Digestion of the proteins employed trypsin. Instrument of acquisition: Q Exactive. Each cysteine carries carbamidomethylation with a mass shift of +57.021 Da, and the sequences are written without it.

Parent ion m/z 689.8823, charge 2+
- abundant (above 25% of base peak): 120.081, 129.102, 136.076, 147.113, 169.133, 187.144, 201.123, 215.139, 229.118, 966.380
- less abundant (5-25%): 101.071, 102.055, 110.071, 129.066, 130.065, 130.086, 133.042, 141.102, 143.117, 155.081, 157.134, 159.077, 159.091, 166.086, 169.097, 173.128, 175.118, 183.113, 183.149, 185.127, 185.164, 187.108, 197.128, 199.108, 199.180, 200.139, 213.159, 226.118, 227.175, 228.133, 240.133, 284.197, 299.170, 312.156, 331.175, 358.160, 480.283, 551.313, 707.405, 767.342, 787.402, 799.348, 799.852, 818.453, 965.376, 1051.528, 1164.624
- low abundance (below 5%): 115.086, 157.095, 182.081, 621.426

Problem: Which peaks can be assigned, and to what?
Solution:
147.11: y1 +K
480.28: y4 +GLY
551.31: y5 +A
707.41: y7 +GV
1051.53: y10 +SEQ
1164.62: y11 +L
215.14: b2 +TI
129.10: y1-H2O
130.09: y1-NH3
818.45: y8-NH3
197.13: b2-H2O
187.14: a2
228.13: internal GVA
101.07: Imm-Q
102.06: Imm-E
136.08: Imm-Y

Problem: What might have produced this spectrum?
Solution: TILSEQGVAGLYK
Confidence: near certain, 99%

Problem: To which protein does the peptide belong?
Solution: Mitochondrial carrier protein (PANT1444_LOCUS5115, A0A7S0E9M4), residues 162 to 174.

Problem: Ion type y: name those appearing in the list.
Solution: y1, y4, y5, y7, y10 and y11.